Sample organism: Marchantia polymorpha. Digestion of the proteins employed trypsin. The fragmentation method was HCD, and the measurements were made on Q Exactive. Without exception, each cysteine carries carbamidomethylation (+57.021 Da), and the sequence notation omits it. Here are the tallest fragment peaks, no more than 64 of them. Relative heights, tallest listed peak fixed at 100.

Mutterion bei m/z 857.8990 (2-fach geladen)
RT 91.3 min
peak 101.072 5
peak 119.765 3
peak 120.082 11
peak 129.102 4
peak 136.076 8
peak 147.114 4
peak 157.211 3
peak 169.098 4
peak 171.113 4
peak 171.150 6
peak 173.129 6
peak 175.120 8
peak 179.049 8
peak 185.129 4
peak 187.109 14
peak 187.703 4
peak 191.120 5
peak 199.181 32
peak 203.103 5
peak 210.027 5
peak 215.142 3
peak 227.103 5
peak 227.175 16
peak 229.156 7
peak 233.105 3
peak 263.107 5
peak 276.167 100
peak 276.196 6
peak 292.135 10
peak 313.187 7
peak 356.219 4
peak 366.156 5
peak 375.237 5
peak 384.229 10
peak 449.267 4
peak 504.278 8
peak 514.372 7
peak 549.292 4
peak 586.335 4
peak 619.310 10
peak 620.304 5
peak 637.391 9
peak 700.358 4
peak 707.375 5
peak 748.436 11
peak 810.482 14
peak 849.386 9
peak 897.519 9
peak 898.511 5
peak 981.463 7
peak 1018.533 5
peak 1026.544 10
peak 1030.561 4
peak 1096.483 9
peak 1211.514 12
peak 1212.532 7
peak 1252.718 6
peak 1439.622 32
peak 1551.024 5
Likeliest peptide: VTYTSSRADDDLDTR
Reliability: 90%
Chemical formula: C69H111N21O30 | Explained intensity: 39% | Bonds covered: 5 of 14 | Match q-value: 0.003 | Precursor neutral mass: 1713.783 Da
Labelled peaks:
immonium Y 136.076
a2 173.129
y1 175.120
y2 276.167
y4 504.278
y5 619.310
p-NH3(2+) 849.386
b9 981.463
b10 1096.483
b11 1211.514
b13 1439.622